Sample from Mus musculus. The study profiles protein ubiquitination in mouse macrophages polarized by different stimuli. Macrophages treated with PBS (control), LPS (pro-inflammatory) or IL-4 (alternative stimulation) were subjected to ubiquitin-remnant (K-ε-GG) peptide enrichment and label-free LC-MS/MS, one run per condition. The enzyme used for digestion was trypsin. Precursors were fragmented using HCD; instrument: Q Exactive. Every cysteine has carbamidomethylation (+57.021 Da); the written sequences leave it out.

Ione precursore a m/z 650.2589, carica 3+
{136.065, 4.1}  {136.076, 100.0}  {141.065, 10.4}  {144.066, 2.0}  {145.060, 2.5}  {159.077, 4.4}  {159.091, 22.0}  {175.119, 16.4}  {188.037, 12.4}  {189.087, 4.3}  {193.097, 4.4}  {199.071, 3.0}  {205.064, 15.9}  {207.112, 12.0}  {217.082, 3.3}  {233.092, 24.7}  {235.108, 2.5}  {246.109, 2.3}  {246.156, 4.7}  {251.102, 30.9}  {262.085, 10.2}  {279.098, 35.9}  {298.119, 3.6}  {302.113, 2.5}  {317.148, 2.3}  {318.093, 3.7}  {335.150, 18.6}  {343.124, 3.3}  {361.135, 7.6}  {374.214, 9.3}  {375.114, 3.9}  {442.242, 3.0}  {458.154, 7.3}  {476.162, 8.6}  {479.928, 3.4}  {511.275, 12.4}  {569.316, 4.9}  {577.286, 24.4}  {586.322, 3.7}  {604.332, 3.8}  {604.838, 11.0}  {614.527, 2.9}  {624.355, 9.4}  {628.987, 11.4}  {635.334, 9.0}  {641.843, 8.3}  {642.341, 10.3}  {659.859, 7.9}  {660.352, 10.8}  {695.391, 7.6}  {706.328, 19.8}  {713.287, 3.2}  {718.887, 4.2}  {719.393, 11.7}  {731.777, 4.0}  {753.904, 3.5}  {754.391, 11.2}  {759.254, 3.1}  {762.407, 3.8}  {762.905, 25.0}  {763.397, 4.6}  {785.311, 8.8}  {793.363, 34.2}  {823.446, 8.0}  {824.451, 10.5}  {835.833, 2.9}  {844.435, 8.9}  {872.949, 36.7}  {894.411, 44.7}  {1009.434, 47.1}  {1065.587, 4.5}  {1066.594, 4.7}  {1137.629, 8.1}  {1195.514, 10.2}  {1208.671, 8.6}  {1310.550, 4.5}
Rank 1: YDTGSDDWDTSEK(+114.04)CR
Match confidence: confident
Modifications: a diglycine remnant of ubiquitin on K13 | Chemical formula: C78H113N23O34S | Precursor mass error: +0.4 ppm | Cleavages seen: 12 of 14 | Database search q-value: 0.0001 | Stretches of unproven order: Y1-D2, G4-S5
Fragment matches: y(1) (175.119), y(2) (335.150), y(3) (577.286), y(4) (706.328), y(5) (793.363), y(6) (894.411), y(7) (1009.434), y(8) (1195.514), y(9) (1310.550), y(10)²⁺ (713.287), y(12)²⁺ (785.311), y(13)²⁺ (835.833), b(2) (279.098), a(2) (251.102), internal TG-H2O (141.065), internal GS (145.060), internal TG (159.077), internal TS (189.087), internal DT-H2O (199.071), internal DT (217.082), internal TGS (246.109), internal DW (302.113), internal SDD (318.093), internal DTGS (361.135), internal GSDD (375.114), imm(Y) (136.076), imm(W) (159.091)